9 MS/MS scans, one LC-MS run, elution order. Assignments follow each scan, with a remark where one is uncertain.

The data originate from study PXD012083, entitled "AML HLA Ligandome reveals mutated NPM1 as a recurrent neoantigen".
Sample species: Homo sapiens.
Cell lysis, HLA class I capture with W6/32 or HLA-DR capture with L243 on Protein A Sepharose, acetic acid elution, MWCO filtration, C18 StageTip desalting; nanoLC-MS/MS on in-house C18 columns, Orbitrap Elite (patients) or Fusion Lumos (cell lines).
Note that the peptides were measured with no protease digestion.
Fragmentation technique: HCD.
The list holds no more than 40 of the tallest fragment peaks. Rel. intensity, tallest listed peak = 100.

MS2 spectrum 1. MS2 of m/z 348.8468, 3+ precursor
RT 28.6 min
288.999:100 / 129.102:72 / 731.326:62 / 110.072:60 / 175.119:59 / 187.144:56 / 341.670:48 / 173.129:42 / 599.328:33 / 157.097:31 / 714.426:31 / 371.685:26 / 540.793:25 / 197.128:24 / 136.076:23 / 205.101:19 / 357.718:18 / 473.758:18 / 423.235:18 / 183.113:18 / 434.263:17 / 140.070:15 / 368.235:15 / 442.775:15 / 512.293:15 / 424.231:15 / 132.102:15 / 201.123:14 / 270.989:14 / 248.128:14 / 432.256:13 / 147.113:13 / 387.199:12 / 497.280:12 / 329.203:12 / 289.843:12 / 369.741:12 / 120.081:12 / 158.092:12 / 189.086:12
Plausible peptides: unidentified

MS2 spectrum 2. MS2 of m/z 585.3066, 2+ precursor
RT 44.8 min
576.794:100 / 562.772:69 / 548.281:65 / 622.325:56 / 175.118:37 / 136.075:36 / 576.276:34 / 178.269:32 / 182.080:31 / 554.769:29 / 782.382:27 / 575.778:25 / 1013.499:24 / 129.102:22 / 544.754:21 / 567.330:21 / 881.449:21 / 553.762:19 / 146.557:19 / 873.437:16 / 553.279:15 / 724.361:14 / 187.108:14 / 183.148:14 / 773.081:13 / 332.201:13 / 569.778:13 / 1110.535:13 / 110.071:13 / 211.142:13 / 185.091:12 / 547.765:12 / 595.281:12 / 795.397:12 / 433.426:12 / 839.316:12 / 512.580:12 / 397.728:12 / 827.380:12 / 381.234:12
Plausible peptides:
* RLYDAYVNR (0.90)
Mass error: -0.2 ppm; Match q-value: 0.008; Protein: EF-hand calcium-binding domain-containing protein 3 (EFCAB3, Q8N7B9); Protein's organism: Homo sapiens
Peak annotations:
- precursor-NH3²⁺, 576.794
- b(4), 548.281
- y(5), 622.325
- y(1), 175.118
- Y immonium, 136.075
- b(6), 782.382
- y(8), 1013.499
- b(7), 881.449

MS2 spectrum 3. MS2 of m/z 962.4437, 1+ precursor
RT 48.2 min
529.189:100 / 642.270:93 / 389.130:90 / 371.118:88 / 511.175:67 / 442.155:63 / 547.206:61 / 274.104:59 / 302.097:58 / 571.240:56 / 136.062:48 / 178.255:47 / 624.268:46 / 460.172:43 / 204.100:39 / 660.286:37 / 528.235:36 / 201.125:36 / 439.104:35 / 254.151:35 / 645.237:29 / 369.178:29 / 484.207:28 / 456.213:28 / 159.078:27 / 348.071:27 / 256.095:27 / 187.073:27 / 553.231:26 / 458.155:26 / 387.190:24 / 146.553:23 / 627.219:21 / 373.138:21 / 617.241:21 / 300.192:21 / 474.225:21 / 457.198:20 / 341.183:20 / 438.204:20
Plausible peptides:
* SADDASLVNA (0.98)
Mass error: +1.2 ppm; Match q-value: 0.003; Protein: Anillin (ANLN, Q9NQW6); Protein's organism: Homo sapiens
Peak annotations:
- b(6)-H2O, 529.189
- b(7)-H2O, 642.270
- b(4), 389.130
- b(5)-H2O, 442.155
- b(6), 547.206
- b(3), 274.104
- b(5), 460.172
- y(2), 204.100
- b(7), 660.286
- b(2), 159.078
- int DASL, 387.190
- int ADDA, 373.138
- int SLV, 300.192

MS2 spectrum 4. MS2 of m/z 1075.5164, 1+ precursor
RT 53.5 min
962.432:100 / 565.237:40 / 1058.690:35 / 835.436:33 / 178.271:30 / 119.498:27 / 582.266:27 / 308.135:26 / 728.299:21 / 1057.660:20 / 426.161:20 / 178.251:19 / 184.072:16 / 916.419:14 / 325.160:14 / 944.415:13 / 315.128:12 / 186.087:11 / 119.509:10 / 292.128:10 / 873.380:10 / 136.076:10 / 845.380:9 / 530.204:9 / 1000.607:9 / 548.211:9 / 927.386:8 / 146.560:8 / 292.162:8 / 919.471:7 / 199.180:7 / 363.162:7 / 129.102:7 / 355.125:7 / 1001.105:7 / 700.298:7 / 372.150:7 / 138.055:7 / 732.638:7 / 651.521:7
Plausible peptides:
* (pyro)-QEGQRYQAL (0.95)
Mass error: -0.3 ppm; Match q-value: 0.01; Protein: Transforming acidic coiled-coil-containing protein 3 (TACC3, Q9Y6A5); Protein's organism: Homo sapiens
Peak annotations:
- b(5)-NH3, 565.237
- y(7), 835.436
- b(5), 582.266
- b(6)-NH3, 728.299
- b(4), 426.161
- a(8), 916.419
- b(8), 944.415
- int EGQ, 315.128
- b(7), 873.380
- Y immonium, 136.076
- b(8)-NH3, 927.386
- int YQA, 363.162

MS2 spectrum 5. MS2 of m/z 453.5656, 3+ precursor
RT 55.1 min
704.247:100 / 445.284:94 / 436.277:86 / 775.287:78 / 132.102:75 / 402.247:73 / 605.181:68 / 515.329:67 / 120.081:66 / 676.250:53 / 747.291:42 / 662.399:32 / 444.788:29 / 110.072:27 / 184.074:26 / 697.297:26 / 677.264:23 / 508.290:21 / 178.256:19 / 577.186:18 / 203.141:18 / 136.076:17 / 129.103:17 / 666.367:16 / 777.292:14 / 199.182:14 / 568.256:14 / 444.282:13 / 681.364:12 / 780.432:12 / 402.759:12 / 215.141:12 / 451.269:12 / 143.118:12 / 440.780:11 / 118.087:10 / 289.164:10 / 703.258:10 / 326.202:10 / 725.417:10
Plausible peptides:
* SQHSQEFINRL (0.95)
Mass error: +0.8 ppm; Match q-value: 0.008; Protein: tRNA methyltransferase 10 homolog C (TRMT10C, Q7L0Y3); Protein's organism: Homo sapiens
Peak annotations:
- y(1), 132.102
- y(3), 402.247
- y(4), 515.329
- F immonium, 120.081
- y(5), 662.399
- H immonium, 110.072
- b(6), 697.297
- b(5), 568.256

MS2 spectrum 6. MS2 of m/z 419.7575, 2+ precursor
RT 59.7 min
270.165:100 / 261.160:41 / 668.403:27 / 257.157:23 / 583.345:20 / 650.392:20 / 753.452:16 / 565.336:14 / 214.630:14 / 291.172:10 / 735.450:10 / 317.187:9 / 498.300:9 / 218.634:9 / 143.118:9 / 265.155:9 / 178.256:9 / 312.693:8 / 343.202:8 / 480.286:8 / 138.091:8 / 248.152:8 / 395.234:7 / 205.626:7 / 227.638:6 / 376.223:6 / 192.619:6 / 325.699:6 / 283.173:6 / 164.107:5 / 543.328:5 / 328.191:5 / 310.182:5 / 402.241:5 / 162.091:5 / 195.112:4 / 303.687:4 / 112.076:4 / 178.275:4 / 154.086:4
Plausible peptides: no confident match

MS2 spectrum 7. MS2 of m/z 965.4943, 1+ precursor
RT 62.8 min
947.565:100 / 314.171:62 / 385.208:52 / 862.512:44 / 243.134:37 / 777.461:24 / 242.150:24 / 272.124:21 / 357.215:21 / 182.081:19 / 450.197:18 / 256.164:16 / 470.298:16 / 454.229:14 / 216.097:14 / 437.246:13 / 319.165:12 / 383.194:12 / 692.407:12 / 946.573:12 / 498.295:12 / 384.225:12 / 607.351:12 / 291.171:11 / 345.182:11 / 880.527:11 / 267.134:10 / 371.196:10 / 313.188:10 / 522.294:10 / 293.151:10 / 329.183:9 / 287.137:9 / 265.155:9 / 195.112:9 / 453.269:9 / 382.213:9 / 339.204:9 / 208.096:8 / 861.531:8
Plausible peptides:
* LEAALQSAY (0.90)
Mass error: +0.5 ppm; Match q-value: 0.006; Protein: Tetratricopeptide repeat protein 7A (TTC7A, Q9ULT0); Protein's organism: Homo sapiens
Peak annotations:
- b(3), 314.171
- b(4), 385.208
- b(2), 243.134
- int EAA, 272.124
- a(4), 357.215
- y(1), 182.081
- y(4)-H2O, 450.197
- int AAL, 256.164
- a(5), 470.298
- b(5), 498.295
- int AALQ, 384.225
- int ALQ, 313.188
- int LQS, 329.183
- int QSA, 287.137

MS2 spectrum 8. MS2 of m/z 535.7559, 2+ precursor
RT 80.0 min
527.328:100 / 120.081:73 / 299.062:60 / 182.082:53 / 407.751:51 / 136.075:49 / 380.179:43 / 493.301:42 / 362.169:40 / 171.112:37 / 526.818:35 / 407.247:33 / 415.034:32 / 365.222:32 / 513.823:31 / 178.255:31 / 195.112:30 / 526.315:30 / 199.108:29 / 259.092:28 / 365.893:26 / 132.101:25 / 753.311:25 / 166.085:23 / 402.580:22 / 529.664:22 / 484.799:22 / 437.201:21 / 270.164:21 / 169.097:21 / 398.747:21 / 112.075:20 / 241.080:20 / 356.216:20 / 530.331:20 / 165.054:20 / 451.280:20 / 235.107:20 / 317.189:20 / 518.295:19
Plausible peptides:
* EEITFAPTY (0.35)
Peak annotations:
- F immonium, 120.081
- y(1), 182.082
- Y immonium, 136.075
- y(3), 380.179
- y(3)-H2O, 362.169
- b(2), 259.092
- b(2)-H2O, 241.080

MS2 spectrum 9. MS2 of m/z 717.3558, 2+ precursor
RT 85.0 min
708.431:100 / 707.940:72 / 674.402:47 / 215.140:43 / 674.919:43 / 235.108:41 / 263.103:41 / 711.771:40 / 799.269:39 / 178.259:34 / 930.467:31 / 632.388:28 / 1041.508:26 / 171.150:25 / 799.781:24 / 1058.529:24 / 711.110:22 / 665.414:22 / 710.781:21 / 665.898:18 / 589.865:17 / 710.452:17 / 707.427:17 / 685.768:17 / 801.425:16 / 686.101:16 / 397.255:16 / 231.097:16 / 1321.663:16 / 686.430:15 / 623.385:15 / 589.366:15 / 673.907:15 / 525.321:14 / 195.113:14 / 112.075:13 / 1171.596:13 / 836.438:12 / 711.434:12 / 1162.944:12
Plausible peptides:
* DFIQEEFQHLK (0.95)
Mass error: -1.1 ppm; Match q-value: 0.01; Protein: Tafazzin (TAFAZZIN, Q16635); Protein's organism: Homo sapiens
Peak annotations:
- a(2), 235.108
- b(2), 263.103
- y(7), 930.467
- y(8)-NH3, 1041.508
- y(8), 1058.529
- y(6), 801.425
- y(3), 397.255
- y(4), 525.321
- y(9), 1171.596